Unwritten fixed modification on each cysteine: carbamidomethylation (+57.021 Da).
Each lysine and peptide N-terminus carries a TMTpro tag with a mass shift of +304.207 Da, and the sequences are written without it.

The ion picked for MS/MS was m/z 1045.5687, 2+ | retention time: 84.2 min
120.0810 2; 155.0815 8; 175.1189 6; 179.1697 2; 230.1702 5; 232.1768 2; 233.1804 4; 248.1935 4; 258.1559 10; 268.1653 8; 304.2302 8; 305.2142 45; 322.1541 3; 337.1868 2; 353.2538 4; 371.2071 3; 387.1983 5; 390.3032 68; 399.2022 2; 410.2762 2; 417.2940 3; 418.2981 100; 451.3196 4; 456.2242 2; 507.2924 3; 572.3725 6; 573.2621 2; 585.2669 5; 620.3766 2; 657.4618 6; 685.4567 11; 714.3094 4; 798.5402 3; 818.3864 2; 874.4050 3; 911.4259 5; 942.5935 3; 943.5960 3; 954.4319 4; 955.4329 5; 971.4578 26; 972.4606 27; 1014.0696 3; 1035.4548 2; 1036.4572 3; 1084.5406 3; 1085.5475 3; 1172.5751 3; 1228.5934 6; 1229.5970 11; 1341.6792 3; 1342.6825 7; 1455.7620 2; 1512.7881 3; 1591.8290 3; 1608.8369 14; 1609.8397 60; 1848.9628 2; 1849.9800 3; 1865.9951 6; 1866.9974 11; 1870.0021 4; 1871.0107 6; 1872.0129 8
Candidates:
1. LPGLIGSIPGPFGEEM(ox)R - firm, 99%
Monoisotopic mass: 2089.1203 Da; Cleavages seen: 8 of 16; Precursor neutral mass: 2089.123 Da; Order not fixed by the main ion series: P2-G3, G6-S7, P9-E15
Peak labels: 175.1189 = y1, 322.1541 = y2, 1035.4548 = y9, 418.2981 = b1, 572.3725 = b3, 685.4567 = b4, 798.5402 = b5, 942.5935 = b7, 258.1559 = y2-CH4SO, 387.1983 = y3-CH4SO, 573.2621 = y5-CH4SO, 874.4050 = y8-CH4SO, 971.4578 = y9-CH4SO, 1084.5406 = y10-CH4SO, 1228.5934 = y12-CH4SO, 1341.6792 = y13-CH4SO, 1608.8369 = y16-CH4SO, 390.3032 = a1, 657.4618 = a4, 268.1653 = PGL internal, 399.2022 = PGPF internal, 456.2242 = PGPFG internal, 585.2669 = PGPFGE internal, 120.0810 = imm(F), 305.2142 = tag ion, 943.5960 = b7 iso1, 972.4606 = y9-CH4SO iso1, 1085.5475 = y10-CH4SO iso1

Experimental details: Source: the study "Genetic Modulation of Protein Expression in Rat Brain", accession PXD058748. The sample was obtained from Rattus norvegicus. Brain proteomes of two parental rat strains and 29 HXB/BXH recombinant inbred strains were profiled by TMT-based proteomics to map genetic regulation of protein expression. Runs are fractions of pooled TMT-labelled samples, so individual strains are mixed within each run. Sample conditions: material: whole brain. Peptides were generated by digestion with trypsin. Instrument = Orbitrap Fusion; fragmentation = HCD.